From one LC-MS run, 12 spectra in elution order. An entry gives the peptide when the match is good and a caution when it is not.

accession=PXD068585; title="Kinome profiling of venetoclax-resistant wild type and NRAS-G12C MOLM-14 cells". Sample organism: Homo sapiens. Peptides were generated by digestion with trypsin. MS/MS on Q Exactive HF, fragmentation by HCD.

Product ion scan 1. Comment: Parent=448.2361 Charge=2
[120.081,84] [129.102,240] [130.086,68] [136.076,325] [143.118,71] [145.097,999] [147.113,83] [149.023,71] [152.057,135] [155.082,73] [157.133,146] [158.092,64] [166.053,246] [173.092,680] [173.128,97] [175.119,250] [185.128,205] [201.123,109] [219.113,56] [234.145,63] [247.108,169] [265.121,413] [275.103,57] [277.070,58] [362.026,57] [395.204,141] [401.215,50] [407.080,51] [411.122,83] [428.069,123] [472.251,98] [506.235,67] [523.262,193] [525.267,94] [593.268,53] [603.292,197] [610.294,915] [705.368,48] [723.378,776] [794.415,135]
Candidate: TALSQGYR - 0.99
Backbone bonds with an ion: 6 of 7
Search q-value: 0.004
Peak identities: 136.08 Y immonium, 145.10 a2, 155.08 b2-18, 157.13 int AL-28, 158.09 y1-17, 173.09 b2, 173.13 int LS-28, 175.12 y1, 185.13 int AL, 201.12 int LS, 395.20 y3, 506.24 y4-17, 523.26 y4, 593.27 y5-17, 610.29 y5, 705.37 y6-18, 723.38 y6, 794.42 y7

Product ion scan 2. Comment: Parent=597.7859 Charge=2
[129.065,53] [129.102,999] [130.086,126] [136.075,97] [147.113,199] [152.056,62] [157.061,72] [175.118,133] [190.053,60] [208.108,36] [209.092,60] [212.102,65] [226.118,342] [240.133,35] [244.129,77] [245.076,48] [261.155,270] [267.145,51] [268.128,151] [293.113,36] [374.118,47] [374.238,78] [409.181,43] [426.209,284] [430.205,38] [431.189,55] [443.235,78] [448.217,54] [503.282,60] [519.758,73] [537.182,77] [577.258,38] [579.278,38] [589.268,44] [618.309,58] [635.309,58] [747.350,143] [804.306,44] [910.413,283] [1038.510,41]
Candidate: [Acetyl]-NKYEDEINK - 0.90
Backbone bonds with an ion: 8 of 8
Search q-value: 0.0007
Peak identities: 129.07 a1, 129.10 y1-18, 130.09 y1-17, 136.08 Y immonium, 147.11 y1, 157.06 b1, 244.13 y2-17, 245.08 int ED, 261.16 y2, 267.15 b2-18, 268.13 b2-17, 293.11 int YE, 374.12 int EDE, 374.24 y3, 430.21 b3-18, 431.19 b3-17, 448.22 b3, 503.28 y4, 519.76 y8(2+), 537.18 int YEDE, 577.26 b4, 589.27 p-17(2+), 618.31 y5, 747.35 y6, 804.31 b6-17, 910.41 y7, 1038.51 y8

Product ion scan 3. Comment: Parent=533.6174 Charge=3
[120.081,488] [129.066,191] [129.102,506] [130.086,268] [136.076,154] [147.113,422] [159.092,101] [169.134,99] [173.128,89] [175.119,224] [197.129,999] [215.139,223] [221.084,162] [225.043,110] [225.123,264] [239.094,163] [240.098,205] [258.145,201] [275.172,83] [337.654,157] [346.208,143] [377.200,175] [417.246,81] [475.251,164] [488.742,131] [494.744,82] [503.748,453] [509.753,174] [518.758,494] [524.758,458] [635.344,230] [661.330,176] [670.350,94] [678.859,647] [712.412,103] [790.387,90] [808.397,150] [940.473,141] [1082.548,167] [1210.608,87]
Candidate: [Acetyl]-TVSPDRLELEAAQK - 0.90
Backbone bonds with an ion: 7 of 13
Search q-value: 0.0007
Peak identities: 129.10 y1-18, 130.09 y1-17, 147.11 y1, 215.14 a2, 225.12 b2-18, 258.15 y2-17, 275.17 y2, 346.21 y3, 417.25 y4, 635.34 y11(2+), 670.35 y12-17(2+), 678.86 y12(2+), 940.47 b8

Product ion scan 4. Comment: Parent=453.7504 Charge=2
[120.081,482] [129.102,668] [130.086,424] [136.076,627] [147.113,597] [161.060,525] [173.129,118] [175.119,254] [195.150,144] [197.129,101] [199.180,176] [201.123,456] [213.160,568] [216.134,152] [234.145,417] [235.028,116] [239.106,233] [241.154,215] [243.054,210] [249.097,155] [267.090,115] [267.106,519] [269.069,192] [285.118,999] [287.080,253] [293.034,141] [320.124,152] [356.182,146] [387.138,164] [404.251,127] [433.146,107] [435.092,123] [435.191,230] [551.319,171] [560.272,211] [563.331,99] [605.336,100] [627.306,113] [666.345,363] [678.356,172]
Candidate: [Delta:H(2)C(2)]-LTDFGLSK - 0.45; else [Delta:H(2)C(2)]-ITDFGLSK - 0.45
Peak identities (best match): 120.08 F immonium, 129.10 y1-18, 130.09 y1-17, 147.11 y1, 213.16 a2, 216.13 y2-18, 234.15 y2, 241.15 b2, 320.12 int DFG, 356.18 b3, 404.25 y4, 551.32 y5, 560.27 b5, 666.35 y6

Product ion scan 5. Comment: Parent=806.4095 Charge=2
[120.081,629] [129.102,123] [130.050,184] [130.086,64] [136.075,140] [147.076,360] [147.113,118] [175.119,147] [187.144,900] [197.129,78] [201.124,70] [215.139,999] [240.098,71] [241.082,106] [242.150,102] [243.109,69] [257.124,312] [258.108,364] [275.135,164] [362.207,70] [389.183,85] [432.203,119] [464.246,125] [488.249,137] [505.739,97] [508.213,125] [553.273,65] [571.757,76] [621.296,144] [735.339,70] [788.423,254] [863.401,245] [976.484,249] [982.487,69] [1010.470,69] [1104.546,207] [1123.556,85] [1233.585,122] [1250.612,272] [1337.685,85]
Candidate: TLFPGTDHINQLQQ - 0.90
Backbone bonds with an ion: 4 of 13
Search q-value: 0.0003
Peak identities: 120.08 F immonium, 130.05 y1-17, 147.08 y1, 187.14 a2, 197.13 b2-18, 215.14 b2, 242.15 int QL, 243.11 int NQ, 257.12 y2-18, 258.11 y2-17, 275.14 y2, 362.21 b3, 508.21 int PGTDH, 621.30 int PGTDHI, 1233.59 y11-17, 1250.61 y11, 1337.69 b12

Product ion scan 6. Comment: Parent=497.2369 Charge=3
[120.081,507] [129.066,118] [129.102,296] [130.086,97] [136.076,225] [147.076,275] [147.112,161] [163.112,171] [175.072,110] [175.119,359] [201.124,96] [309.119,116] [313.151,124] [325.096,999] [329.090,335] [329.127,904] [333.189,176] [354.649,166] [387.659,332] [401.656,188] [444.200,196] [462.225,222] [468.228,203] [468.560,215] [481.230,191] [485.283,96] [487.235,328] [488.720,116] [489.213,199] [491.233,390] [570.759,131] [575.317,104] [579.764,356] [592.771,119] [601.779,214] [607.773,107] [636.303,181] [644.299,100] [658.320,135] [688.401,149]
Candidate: unknown

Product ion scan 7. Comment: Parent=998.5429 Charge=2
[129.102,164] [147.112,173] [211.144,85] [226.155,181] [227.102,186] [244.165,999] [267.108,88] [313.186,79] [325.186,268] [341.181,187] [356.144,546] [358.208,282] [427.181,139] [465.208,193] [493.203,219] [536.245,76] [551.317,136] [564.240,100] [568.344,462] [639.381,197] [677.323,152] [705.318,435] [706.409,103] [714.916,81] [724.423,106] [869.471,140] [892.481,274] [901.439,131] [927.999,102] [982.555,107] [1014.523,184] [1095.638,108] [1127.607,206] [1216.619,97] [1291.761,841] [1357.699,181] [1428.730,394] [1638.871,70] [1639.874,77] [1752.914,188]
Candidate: [Acetyl]-VAPEEHPVLLTEAPLNPK - 0.85; else anything else - 0.15
Backbone bonds with an ion: 12 of 17
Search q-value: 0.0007
Peak identities: 129.10 y1-18, 147.11 y1, 211.14 int PL, 226.16 y2-18, 227.10 int PE, 244.17 y2, 267.11 int EH, 325.19 int PLN, 341.18 y3-17, 356.14 int PEE, 358.21 y3, 427.18 int APEE, 493.20 int PEEH, 551.32 y5-17, 568.34 y5, 639.38 y6, 677.32 a6, 705.32 b6, 714.92 y13(2+), 869.47 y8, 892.48 y16(2+), 901.44 b8, 928.00 y17(2+), 982.56 y9, 1014.52 b9, 1095.64 y10, 1127.61 b10, 1291.76 y12, 1357.70 b12, 1428.73 b13, 1638.87 b15, 1639.87 b15 M+1, 1752.91 b16

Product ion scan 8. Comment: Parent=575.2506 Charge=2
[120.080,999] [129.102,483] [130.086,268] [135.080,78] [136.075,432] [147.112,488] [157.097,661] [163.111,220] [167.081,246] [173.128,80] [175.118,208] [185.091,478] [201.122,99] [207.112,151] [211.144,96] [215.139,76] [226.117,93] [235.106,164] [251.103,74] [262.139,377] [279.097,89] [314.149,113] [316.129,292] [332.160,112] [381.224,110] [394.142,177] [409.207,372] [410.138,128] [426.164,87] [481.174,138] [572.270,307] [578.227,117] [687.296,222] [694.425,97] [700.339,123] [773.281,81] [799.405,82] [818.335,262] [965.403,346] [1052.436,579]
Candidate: PSFMDYFDK - 0.99
Backbone bonds with an ion: 8 of 8
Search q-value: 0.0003
Peak identities: 120.08 F immonium, 129.10 y1-18, 130.09 y1-17, 136.08 Y immonium, 147.11 y1, 157.10 a2, 167.08 b2-18, 185.09 b2, 207.11 int SF-28, 235.11 int SF, 251.10 int DY-28, 262.14 y2, 279.10 int DY, 314.15 b3-18, 332.16 b3, 394.14 int FMD, 409.21 y3, 410.14 int MDY, 426.16 int DYF, 481.17 int SFMD, 572.27 y4, 578.23 b5, 687.30 y5, 818.34 y6, 965.40 y7, 1052.44 y8

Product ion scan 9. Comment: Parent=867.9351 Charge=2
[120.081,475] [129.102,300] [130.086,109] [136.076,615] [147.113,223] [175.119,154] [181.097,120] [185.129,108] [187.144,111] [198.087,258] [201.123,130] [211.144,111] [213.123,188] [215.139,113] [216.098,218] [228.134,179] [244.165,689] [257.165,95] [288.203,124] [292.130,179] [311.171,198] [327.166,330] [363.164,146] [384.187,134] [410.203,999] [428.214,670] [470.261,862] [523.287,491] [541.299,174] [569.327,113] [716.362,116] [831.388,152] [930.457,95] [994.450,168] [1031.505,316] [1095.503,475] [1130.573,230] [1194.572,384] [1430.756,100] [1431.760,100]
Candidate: [Acetyl]-GINTLVTYDM[Oxidation]VPEPK - 0.90
Backbone bonds with an ion: 12 of 14
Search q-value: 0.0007
Peak identities: 129.10 y1-18, 130.09 y1-17, 136.08 Y immonium, 147.11 y1, 185.13 a2, 187.14 int TL-28, 198.09 int NT-18, 201.12 int VT, 213.12 b2, 215.14 int TL, 216.10 int NT, 228.13 int IN, 244.17 y2, 327.17 b3, 410.20 b4-18, 428.21 b4, 470.26 y4, 523.29 b5-18, 541.30 b5, 569.33 y5, 716.36 y6, 831.39 y7, 930.46 y8-64, 994.45 y8, 1031.51 y9-64, 1095.50 y9, 1130.57 y10-64, 1194.57 y10

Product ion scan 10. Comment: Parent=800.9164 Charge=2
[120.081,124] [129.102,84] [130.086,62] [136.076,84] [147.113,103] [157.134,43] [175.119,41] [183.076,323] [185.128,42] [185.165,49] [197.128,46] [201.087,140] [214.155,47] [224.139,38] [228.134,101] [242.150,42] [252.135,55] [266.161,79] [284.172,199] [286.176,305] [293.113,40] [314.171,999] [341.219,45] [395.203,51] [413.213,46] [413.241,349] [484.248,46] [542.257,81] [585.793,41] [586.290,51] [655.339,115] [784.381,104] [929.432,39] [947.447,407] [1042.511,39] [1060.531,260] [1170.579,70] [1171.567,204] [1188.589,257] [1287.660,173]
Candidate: [Acetyl]-SALVQIYELEEHK - 0.90
Backbone bonds with an ion: 11 of 12
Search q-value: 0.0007
Peak identities: 129.10 y1-18, 130.09 y1-17, 136.08 Y immonium, 147.11 y1, 157.13 int AL-28, 183.08 b2-18, 185.13 int AL, 201.09 b2, 214.16 int QI-28, 228.13 int VQ, 242.15 int QI, 266.16 y2-18, 284.17 y2, 286.18 a3, 293.11 int YE, 314.17 b3, 341.22 int LVQ, 395.20 y3-18, 413.21 y3, 413.24 b4, 542.26 y4, 585.79 y9-18(2+), 586.29 y9-17(2+), 655.34 y5, 784.38 y6, 929.43 y7-18, 947.45 y7, 1042.51 y8-18, 1060.53 y8, 1170.58 y9-18, 1188.59 y9, 1287.66 y10

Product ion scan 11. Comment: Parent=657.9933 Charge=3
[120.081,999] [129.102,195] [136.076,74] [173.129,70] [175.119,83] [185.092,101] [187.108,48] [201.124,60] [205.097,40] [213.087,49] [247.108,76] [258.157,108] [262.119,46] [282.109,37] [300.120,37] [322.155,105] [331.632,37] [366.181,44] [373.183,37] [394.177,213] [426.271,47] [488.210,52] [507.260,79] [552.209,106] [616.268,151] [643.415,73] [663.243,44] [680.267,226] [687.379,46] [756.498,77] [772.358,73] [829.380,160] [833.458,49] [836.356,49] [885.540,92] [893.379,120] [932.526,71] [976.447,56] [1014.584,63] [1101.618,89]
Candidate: [Acetyl]-GFFIKPTVFGGVQDDM[Oxidation]R - 0.85; else anything else - 0.15
Backbone bonds with an ion: 11 of 16
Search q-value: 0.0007
Peak identities: 120.08 F immonium, 173.13 int TV-28, 175.12 y1, 201.12 int TV, 205.10 int FG, 247.11 b2, 258.16 y2-64, 262.12 int FGG, 322.16 y2, 331.63 y5-18(2+), 366.18 a3, 373.18 y3-64, 394.18 b3, 426.27 int KPTV, 488.21 y4-64, 507.26 b4, 552.21 y4, 616.27 y5-64, 663.24 y5-17, 680.27 y5, 772.36 y7-64, 829.38 y8-64, 833.46 b7, 836.36 y7, 893.38 y8, 932.53 b8, 976.45 y9-64

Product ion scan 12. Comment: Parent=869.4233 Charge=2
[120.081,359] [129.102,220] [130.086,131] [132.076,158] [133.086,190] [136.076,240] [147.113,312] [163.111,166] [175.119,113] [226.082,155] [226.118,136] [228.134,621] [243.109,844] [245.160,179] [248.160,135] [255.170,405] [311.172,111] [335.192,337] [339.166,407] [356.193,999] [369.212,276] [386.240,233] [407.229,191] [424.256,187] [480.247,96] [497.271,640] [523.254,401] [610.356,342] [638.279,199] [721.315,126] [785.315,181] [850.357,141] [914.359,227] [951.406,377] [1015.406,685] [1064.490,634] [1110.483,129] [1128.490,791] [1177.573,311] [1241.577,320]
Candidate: [Acetyl]-VINQILTEM[Oxidation]DGMSTK - 0.80; else anything else - 0.20
Peak identities: 129.10 y1-18, 130.09 y1-17, 147.11 y1, 228.13 int IN, 243.11 int NQ, 248.16 y2, 255.17 b2, 335.19 y3, 356.19 int INQ, 369.21 b3, 480.25 b4-17, 497.27 b4, 523.25 y5, 610.36 b5, 638.28 y6, 721.32 y7-64, 785.32 y7, 850.36 y8-64, 914.36 y8, 951.41 y9-64, 1015.41 y9, 1064.49 y10-64, 1110.48 y10-18, 1128.49 y10, 1177.57 y11-64, 1241.58 y11